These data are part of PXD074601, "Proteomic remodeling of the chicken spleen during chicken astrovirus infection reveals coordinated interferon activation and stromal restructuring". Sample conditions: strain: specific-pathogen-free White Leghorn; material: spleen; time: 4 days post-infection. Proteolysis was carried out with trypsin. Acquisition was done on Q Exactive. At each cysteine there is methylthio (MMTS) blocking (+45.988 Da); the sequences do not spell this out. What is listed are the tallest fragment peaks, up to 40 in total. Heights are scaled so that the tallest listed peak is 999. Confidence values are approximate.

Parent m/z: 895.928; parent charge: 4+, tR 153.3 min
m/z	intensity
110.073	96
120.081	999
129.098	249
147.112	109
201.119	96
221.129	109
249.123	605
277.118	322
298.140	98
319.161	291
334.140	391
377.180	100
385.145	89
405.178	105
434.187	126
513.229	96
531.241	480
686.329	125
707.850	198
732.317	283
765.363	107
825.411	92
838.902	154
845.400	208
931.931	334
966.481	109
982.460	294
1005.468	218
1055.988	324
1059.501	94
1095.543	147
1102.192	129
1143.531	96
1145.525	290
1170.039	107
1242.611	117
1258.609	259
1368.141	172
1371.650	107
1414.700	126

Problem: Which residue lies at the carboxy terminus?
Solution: Lysine, symbol K.

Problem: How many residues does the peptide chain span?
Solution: Residues: 34.

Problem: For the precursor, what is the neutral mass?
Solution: From (m/z − 1.00728) × 4 we get 3579.683 Da.

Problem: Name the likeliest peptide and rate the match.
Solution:
1) FEGAAAGNKPEAVEVTFADFDGVLYHISNPN(+0.98)GDK (confidence 0.98)

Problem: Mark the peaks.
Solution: 147.112 y(1), 319.161 y(3), 434.187 y(4), 531.241 y(5), 732.317 y(7), 845.400 y(8), 982.460 y(9), 1145.525 y(10), 1258.609 y(11), 1414.700 y(13), 707.850 y(13)^2, 765.363 y(14)^2, 838.902 y(15)^2, 931.931 y(17)^2, 1005.468 y(18)^2, 1055.988 y(19)^2, 1170.039 y(21)^2, 1368.141 y(25)^2, 1059.501 y(30)^3, 1102.192 y(32)^3, 277.118 b(2), 334.140 b(3), 405.178 b(4), 1143.531 b(12), 1242.611 b(13), 1371.650 b(14), 686.329 b(14)^2, 513.229 y(5)-H2O, 249.123 a(2), 377.180 a(4), 298.140 int(PEA), 110.073 imm. H, 120.081 imm. F

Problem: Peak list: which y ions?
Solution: y1, y3, y4, y5, y7, y8, y9, y10, y11, y13, y14, y15, y17, y18, y19, y21, y25, y30 and y32.